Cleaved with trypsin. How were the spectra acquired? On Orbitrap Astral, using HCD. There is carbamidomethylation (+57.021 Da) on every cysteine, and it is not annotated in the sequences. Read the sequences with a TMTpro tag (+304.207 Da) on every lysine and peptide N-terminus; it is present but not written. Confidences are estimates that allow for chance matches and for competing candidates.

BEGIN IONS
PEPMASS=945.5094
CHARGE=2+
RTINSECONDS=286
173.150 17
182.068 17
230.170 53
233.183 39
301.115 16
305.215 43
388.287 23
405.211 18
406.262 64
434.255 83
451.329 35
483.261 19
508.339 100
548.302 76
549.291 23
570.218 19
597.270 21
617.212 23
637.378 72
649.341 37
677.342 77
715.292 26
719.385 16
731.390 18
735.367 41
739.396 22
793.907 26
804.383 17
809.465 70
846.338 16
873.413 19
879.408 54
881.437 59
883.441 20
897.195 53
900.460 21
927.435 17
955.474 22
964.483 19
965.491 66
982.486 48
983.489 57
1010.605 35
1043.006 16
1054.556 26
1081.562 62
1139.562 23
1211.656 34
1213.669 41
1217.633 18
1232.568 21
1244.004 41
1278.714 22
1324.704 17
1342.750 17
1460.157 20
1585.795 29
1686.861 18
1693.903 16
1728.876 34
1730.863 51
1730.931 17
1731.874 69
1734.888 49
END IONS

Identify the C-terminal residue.
The residue is lysine (K).

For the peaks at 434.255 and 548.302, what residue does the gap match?
Subtraction gives 114.047, which matches the residue mass of asparagine (N) (114.043).

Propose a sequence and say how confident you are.
1. ENEGFTVTAEGK [near certain]

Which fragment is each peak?
508.339 -> y2, 434.255 -> b1, 677.342 -> b3, 548.302 -> b2, 637.378 -> y3, 809.465 -> y5, 406.262 -> a1, 1081.562 -> b7, 881.437 -> b5, 983.489 -> b6 iso1, 982.486 -> b6, 305.215 -> whole tag, 1213.669 -> y9, 649.341 -> a3, 451.329 -> y1, 964.483 -> b6-18, 405.211 -> int GFTV, 1324.704 -> y10-18, 301.115 -> int NEG

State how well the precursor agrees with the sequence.
Referenced to the computed m/z of 945.5087, the error is +0.8 ppm.

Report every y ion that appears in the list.
y1, y2, y3, y5 and y9.